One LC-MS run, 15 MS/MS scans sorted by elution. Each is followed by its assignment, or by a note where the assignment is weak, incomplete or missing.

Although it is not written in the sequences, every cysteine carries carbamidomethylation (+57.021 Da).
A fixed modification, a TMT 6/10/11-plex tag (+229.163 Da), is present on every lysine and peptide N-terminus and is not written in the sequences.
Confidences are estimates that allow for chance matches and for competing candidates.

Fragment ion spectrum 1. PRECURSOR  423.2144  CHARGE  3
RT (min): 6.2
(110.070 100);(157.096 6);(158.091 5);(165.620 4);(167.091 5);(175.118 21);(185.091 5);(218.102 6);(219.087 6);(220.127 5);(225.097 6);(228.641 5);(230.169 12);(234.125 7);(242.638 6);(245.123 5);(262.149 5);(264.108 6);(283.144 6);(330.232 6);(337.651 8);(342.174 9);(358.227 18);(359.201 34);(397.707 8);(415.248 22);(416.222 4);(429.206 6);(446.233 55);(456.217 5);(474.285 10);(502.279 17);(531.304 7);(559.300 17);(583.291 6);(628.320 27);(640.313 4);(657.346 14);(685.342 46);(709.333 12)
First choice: unidentified

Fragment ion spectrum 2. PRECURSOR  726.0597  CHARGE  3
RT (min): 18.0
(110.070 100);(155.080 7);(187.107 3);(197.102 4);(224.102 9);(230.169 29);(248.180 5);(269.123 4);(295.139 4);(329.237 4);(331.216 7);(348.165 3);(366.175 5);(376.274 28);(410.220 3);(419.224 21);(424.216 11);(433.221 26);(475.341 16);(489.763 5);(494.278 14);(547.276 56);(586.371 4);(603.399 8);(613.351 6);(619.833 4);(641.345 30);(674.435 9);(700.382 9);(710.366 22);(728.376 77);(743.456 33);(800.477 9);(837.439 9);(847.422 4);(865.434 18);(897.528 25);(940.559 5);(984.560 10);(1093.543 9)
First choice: TYFSHIDVSPGS[Dehydrated]AQVK
Certainty: fairly confident
Share of listed intensity explained: 93%; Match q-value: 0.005
Annotation: 376.274 (y1); 475.341 (y2); 603.399 (y3); 674.435 (y4); 743.456 (y5); 800.477 (y6); 897.528 (y7); 984.560 (y8); 331.216 (b1); 494.278 (b2); 641.345 (b3); 728.376 (b4); 865.434 (b5); 433.221 (b5^2+); 489.763 (b6^2+); 1093.543 (b7); 547.276 (b7^2+); 586.371 (y3-17); 710.366 (b4-18); 847.422 (b5-18); 424.216 (b5-18^2+); 613.351 (a3); 700.382 (a4); 837.439 (a5); 155.080 (internal-PG); 187.107 (internal-VS); 224.102 (internal-PGS[Dehydrated]); 269.123 (internal-S[Dehydrated]AQ); 295.139 (internal-PGS[Dehydrated]A); 366.175 (internal-HID); 110.070 (imm H); 230.169 (intact tag)

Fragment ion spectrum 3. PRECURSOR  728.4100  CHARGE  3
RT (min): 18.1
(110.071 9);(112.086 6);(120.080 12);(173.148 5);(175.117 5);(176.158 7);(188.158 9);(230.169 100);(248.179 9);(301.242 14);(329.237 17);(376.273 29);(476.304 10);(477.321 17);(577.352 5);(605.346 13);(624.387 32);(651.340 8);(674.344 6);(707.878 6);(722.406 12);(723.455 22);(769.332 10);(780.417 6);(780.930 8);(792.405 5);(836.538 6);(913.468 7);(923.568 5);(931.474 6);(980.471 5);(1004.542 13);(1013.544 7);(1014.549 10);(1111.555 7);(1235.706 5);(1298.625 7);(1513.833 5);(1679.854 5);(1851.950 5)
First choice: no reliable match

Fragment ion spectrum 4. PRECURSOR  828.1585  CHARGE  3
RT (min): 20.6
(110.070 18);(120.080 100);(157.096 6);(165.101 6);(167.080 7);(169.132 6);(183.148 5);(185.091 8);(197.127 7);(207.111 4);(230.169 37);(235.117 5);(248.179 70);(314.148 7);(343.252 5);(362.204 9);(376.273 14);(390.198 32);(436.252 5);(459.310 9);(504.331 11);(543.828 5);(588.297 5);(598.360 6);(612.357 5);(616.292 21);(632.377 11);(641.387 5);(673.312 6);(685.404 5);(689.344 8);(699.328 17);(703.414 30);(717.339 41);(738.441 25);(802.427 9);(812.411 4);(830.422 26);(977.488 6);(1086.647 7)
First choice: ISTTAPPIQSPLPVIPHQK
Certainty: fairly confident
Share of listed intensity explained: 27%; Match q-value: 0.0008
Annotation: 376.273 (y1); 504.331 (y2); 641.387 (y3); 738.441 (y4); 343.252 (b1); 632.377 (b4); 703.414 (b5); 685.404 (b5-18); 436.252 (internal-PPIQ); 110.070 (imm H); 230.169 (intact tag)

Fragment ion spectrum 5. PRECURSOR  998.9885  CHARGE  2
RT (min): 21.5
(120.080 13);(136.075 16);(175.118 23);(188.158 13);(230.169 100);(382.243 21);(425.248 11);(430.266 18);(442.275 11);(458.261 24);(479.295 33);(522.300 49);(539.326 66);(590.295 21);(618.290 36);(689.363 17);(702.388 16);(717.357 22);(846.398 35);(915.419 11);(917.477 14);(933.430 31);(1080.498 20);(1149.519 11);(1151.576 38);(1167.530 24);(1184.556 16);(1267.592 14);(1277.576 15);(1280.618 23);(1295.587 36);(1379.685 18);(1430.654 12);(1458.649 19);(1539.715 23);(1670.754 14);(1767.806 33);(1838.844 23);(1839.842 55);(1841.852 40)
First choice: PMCVESFSQYPPLGR
Certainty: confident
Share of listed intensity explained: 77%; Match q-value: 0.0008
Annotation: 175.118 (y1); 442.275 (y4); 539.326 (y5); 702.388 (y6); 917.477 (y8); 1151.576 (y10); 1280.618 (y11); 1379.685 (y12); 1539.715 (y13); 1670.754 (y14); 458.261 (b2); 618.290 (b3); 717.357 (b4); 846.398 (b5); 933.430 (b6); 1080.498 (b7); 1167.530 (b8); 1295.587 (b9); 1458.649 (b10); 425.248 (y4-17); 522.300 (y5-17); 915.419 (b6-18); 1149.519 (b8-18); 1277.576 (b9-18); 430.266 (a2); 590.295 (a3); 689.363 (a4); 1267.592 (a9); 1430.654 (a10); 120.080 (imm F); 136.075 (imm Y); 230.169 (intact tag)

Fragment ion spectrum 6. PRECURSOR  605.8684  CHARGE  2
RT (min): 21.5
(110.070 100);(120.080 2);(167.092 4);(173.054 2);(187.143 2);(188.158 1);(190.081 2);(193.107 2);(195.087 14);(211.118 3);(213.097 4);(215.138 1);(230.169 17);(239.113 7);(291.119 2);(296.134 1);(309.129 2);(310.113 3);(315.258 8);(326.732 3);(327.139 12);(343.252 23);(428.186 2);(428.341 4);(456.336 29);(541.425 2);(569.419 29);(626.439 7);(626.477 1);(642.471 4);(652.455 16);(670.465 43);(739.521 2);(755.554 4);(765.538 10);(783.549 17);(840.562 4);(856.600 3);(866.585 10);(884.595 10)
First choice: LILTLTHGN
Certainty: confident
Share of listed intensity explained: 93%; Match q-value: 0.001
Annotation: 190.081 (y2); 327.139 (y3); 428.186 (y4); 343.252 (b1); 456.336 (b2); 569.419 (b3); 670.465 (b4); 783.549 (b5); 884.595 (b6); 173.054 (y2-17); 309.129 (y3-18); 310.113 (y3-17); 652.455 (b4-18); 765.538 (b5-18); 866.585 (b6-18); 315.258 (a1); 428.341 (a2); 541.425 (a3); 642.471 (a4); 755.554 (a5); 856.600 (a6); 167.092 (internal-HG-28); 187.143 (internal-LT-28); 195.087 (internal-HG); 211.118 (internal-TH-28); 215.138 (internal-LT); 239.113 (internal-TH); 296.134 (internal-THG); 110.070 (imm H); 230.169 (intact tag)

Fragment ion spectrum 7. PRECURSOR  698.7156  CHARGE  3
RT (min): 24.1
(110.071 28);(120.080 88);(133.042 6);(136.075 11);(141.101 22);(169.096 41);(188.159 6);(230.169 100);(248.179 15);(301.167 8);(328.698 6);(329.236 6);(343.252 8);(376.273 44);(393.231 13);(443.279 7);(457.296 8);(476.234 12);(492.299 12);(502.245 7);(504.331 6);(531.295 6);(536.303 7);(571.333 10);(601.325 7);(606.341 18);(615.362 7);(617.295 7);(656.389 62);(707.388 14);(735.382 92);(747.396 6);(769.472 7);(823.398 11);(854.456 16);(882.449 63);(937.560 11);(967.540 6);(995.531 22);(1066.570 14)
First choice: YVNEFLAPALCT[Dehydrated]QK
Certainty: fairly confident
Share of listed intensity explained: 71%; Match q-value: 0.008
Annotation: 376.273 (y1); 504.331 (y2); 747.396 (y4); 393.231 (b1); 492.299 (b2); 606.341 (b3); 735.382 (b4); 882.449 (b5); 995.531 (b6); 1066.570 (b7); 707.388 (a4); 854.456 (a5); 967.540 (a6); 141.101 (internal-AP-28); 169.096 (internal-AP); 120.080 (imm F); 133.042 (imm C(cam)); 136.075 (imm Y); 230.169 (intact tag)

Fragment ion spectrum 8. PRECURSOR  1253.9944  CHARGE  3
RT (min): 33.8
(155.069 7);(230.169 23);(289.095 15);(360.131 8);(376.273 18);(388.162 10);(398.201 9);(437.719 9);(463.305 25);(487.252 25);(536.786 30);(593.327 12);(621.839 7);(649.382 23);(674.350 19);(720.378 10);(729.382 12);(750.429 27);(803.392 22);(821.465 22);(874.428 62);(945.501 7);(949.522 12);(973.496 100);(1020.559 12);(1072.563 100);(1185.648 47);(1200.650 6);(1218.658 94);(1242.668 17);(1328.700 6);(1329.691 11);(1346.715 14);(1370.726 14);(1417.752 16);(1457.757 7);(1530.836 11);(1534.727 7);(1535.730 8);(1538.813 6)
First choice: ELSDEAVVLGQSVTLACQVLAQPTAQATWSK with an M+1 precursor
Certainty: leaning
Close rivals: ELSDEAVVLGQSVTLACQ[Deamidated]VLAQPTAQATWSK (doubtful)
Annotation (first sequence): 376.273 (y1); 463.305 (y2); 649.382 (y3); 750.429 (y4); 821.465 (y5); 949.522 (y6); 1020.559 (y7); 1218.658 (y9); 1346.715 (y10); 1417.752 (y11); 1530.836 (y12); 674.350 (b4); 803.392 (b5); 874.428 (b6); 973.496 (b7); 1072.563 (b8); 1185.648 (b9); 1242.668 (b10); 1370.726 (b11); 1457.757 (b12); 1200.650 (y9-18); 1328.700 (y10-18); 1329.691 (y10-17); 1538.813 (b13-18); 945.501 (a7); 289.095 (internal-CQ); 360.131 (internal-ACQ); 388.162 (internal-CQV); 398.201 (internal-AQPT); 230.169 (intact tag)

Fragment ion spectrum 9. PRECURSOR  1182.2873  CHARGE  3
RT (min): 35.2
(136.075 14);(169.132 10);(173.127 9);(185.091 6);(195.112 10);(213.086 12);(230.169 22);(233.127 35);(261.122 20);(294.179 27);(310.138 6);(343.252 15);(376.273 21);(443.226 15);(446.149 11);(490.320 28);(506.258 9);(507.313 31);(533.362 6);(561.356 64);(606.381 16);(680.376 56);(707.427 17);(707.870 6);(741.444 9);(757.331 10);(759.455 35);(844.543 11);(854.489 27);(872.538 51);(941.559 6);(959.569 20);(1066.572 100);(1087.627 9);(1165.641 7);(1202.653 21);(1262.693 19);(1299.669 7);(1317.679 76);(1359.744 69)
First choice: LFAPTLSQDDP[Oxidation]YLSIYDPPVPDFTVMK with an M+1 precursor
Certainty: fairly confident
Share of listed intensity explained: 89%
Annotation: 376.273 (y1); 507.313 (y2); 606.381 (y3); 707.427 (y4); 854.489 (y5); 1066.572 (y7); 1165.641 (y8); 1262.693 (y9); 1359.744 (y10); 680.376 (y10^2+); 343.252 (b1); 490.320 (b2); 561.356 (b3); 759.455 (b5); 872.538 (b6); 959.569 (b7); 1087.627 (b8); 1202.653 (b9); 1317.679 (b10); 741.444 (b5-18); 941.559 (b7-18); 1299.669 (b10-18); 533.362 (a3); 844.543 (a6); 185.091 (internal-DP-28); 195.112 (internal-PP); 213.086 (internal-DP); 294.179 (internal-PPV); 310.138 (internal-DPP); 446.149 (internal-SQDD); 506.258 (internal-PPVPD); 136.075 (imm Y); 230.169 (intact tag)

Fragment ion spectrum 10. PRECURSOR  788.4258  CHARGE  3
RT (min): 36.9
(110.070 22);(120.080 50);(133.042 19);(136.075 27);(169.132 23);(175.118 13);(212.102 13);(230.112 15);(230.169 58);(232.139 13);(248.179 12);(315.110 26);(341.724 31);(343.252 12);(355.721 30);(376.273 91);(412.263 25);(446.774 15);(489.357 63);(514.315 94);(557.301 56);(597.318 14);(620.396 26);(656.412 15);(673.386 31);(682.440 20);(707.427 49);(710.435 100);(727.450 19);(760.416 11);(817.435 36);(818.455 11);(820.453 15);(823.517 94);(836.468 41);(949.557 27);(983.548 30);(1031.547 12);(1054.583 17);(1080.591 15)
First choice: LLGCFQTVLSVELDPVEGR with an M+2 precursor
Certainty: fairly confident
Share of listed intensity explained: 22%; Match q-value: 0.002
Annotation: 175.118 (y1); 232.139 (y2); 557.301 (y5); 343.252 (b1); 673.386 (b4); 820.453 (b5); 1031.547 (b7-18); 120.080 (imm F); 133.042 (imm C(cam)); 230.169 (intact tag)

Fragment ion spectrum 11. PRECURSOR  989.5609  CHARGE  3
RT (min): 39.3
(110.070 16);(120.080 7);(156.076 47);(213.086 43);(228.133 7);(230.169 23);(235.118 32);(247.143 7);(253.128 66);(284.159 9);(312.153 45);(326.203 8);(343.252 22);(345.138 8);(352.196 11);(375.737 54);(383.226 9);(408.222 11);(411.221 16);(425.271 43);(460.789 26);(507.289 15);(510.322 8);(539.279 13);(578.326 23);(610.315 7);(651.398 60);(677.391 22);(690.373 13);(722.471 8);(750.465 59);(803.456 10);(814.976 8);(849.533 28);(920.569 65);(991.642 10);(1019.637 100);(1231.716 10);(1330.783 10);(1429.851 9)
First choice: LPPNVVAVPDVVQAATGADILVFVVPH
Certainty: fairly confident
Share of listed intensity explained: 79%; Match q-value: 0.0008
Annotation: 156.076 (y1); 253.128 (y2); 352.196 (y3); 343.252 (b1); 651.398 (b4); 750.465 (b5); 849.533 (b6); 920.569 (b7); 1019.637 (b8); 1231.716 (b10); 1330.783 (b11); 1429.851 (b12); 235.118 (y2-18); 722.471 (a5); 991.642 (a8); 213.086 (internal-PD); 228.133 (internal-VQ); 247.143 (internal-VF); 312.153 (internal-VPD); 345.138 (internal-TGAD); 408.222 (internal-PPNV); 411.221 (internal-VPDV); 507.289 (internal-PPNVV); 539.279 (internal-PDVVQ); 578.326 (internal-PPNVVA); 610.315 (internal-PDVVQA); 110.070 (imm H); 120.080 (imm F); 230.169 (intact tag)

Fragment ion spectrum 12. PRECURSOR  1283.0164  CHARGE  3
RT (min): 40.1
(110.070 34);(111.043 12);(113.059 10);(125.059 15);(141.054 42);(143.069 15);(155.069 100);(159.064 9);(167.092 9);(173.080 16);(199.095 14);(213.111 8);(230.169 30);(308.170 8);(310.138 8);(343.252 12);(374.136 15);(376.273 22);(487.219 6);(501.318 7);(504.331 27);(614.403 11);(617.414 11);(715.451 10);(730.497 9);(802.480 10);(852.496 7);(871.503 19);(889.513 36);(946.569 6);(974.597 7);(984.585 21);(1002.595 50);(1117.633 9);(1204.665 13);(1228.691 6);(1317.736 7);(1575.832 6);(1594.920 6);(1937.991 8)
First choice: LTGLTSSIPEM[Oxidation]ILGHLFSQEELSGNSELIQK with an M+1 precursor
Certainty: leaning
Close rivals: LTGLTSSIPEMILGH[Oxidation]LFSQEELSGNSELIQK with an M+1 precursor (doubtful)
Annotation (first sequence): 376.273 (y1); 504.331 (y2); 617.414 (y3); 730.497 (y4); 946.569 (y6); 1117.633 (y8); 1204.665 (y9); 1317.736 (y10); 1575.832 (y12); 1937.991 (y15); 343.252 (b1); 501.318 (b3); 614.403 (b4); 715.451 (b5); 802.480 (b6); 889.513 (b7); 1002.595 (b8); 1228.691 (b10); 871.503 (b7-18); 984.585 (b8-18); 1594.920 (b14-64); 974.597 (a8); 308.170 (internal-LGH); 374.136 (internal-PEM[Oxidation]); 487.219 (internal-IPEM[Oxidation]); 110.070 (imm H); 230.169 (intact tag)

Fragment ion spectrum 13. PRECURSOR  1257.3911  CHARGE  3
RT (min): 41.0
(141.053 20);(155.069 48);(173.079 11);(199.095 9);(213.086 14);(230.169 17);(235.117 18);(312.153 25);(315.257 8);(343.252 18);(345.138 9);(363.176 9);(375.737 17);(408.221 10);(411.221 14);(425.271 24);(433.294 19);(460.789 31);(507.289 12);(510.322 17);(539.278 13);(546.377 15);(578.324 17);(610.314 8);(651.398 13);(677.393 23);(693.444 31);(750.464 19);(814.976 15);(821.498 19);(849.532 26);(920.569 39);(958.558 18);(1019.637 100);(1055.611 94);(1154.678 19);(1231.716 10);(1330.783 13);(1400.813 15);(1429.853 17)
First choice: LPPNVVAVPDVVQAATGADILVFVVPHQFIGK with an M+1 precursor
Certainty: confident
Share of listed intensity explained: 75%; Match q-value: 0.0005
Annotation: 433.294 (y2); 546.377 (y3); 693.444 (y4); 821.498 (y5); 958.558 (y6); 1055.611 (y7); 1154.678 (y8); 1400.813 (y10); 343.252 (b1); 651.398 (b4); 750.464 (b5); 849.532 (b6); 920.569 (b7); 1019.637 (b8); 1231.716 (b10); 1330.783 (b11); 1429.853 (b12); 315.257 (a1); 213.086 (internal-PD); 235.117 (internal-PH); 312.153 (internal-VPD); 345.138 (internal-TGAD); 363.176 (internal-PHQ); 408.221 (internal-PPNV); 411.221 (internal-VPDV); 507.289 (internal-PPNVV); 539.278 (internal-PDVVQ); 578.324 (internal-PPNVVA); 610.314 (internal-PDVVQA); 230.169 (intact tag)

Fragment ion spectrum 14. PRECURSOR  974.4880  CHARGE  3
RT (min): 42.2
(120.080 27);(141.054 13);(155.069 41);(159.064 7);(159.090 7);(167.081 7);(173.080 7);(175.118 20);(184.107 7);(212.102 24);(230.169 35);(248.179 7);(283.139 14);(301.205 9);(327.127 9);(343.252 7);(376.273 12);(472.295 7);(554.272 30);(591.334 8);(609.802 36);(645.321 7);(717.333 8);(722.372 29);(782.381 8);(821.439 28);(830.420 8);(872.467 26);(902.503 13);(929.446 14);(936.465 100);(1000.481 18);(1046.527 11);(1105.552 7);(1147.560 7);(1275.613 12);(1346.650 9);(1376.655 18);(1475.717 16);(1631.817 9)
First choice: IM[Oxidation]TMVDPNAAGVVTFQAFIDFMTR with an M+1 precursor
Certainty: fairly confident
Share of listed intensity explained: 70%; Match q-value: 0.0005
Annotation: 175.118 (y1); 554.272 (y4); 782.381 (y6); 929.446 (y7); 1000.481 (y8); 1275.613 (y10); 1376.655 (y11); 1475.717 (y12); 1631.817 (y14); 343.252 (b1); 591.334 (b3); 722.372 (b4); 821.439 (b5); 936.465 (b6); 1147.560 (b8); 1346.650 (b11); 872.467 (b6-64); 184.107 (internal-PN-28); 212.102 (internal-PN); 283.139 (internal-PNA); 327.127 (internal-DPN); 120.080 (imm F); 230.169 (intact tag)

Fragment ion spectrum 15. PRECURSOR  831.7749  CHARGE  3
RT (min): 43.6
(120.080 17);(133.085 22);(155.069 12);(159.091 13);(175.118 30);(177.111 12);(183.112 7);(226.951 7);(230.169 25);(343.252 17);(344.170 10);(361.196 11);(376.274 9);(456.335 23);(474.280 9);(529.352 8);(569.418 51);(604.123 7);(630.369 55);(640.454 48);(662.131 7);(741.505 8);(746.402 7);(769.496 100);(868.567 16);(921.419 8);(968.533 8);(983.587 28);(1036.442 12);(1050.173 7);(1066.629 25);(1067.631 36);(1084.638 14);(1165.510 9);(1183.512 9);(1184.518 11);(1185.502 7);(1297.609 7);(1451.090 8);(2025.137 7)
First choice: unidentified

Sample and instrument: They suggest casein labelled with tandem mass tags (TMT) and measured in four runs, possibly as a method or standard test. Protein cleavage by trypsin. Ion dissociation was performed by HCD.